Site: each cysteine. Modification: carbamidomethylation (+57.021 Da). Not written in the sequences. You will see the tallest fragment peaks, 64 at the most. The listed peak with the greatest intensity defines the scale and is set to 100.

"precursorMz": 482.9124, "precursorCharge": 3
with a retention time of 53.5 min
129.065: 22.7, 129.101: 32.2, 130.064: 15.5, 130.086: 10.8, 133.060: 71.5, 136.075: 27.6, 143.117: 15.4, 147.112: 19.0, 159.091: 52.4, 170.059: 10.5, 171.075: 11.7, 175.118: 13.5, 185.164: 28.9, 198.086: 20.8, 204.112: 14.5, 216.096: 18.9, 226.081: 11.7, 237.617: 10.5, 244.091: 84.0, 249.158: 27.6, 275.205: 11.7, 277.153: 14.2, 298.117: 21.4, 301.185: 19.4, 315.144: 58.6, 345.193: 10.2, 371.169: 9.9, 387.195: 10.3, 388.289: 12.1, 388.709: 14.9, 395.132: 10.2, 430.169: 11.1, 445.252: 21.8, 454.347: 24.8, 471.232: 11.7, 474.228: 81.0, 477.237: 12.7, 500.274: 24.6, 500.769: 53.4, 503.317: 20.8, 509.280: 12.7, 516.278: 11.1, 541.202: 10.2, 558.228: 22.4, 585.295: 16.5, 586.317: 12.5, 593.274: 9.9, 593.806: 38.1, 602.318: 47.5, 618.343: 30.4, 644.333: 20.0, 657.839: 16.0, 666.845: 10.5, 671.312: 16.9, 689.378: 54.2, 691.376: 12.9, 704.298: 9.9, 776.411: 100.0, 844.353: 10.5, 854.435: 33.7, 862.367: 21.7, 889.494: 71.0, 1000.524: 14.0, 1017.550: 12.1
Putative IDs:
- N(deam)QWQLSADDLKK - 0.55
- NQ(deam)WQLSADDLKK - 0.45
The fragments leave the site open.
Source protein: 2',3'-cyclic-nucleotide 3'-phosphodiesterase (CNP, P09543)
Position in protein: 165-176
Species: Homo sapiens
Explained peaks (best match): y7 776.411, b2 244.091, y8 889.494, internal QW 315.144, y6 689.378, y9-NH3^2 500.769, Imm-W 159.091, y10^2 602.318, y10-NH3^2 593.806, y1-H2O 129.101, y5 618.343, y9-H2O^2 500.274, b4 558.228, y8^2 445.252, y4 503.317, y1 147.112, a2 216.096, b5 671.312, y11-NH3^2 657.839, y7^2 388.709, y9-NH3 1000.524, precursor-NH3^3 477.237, y9^2 509.280, y3 388.289, y9 1017.550, b2-H2O 226.081, y2 275.205, b3 430.169, y1-NH3 130.086, b4-NH3 541.202, y6^2 345.193

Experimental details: The sample comes from Homo sapiens. The proteins were cleaved with trypsin. Peptides were fragmented with HCD and the spectra were recorded on Orbitrap Fusion Lumos.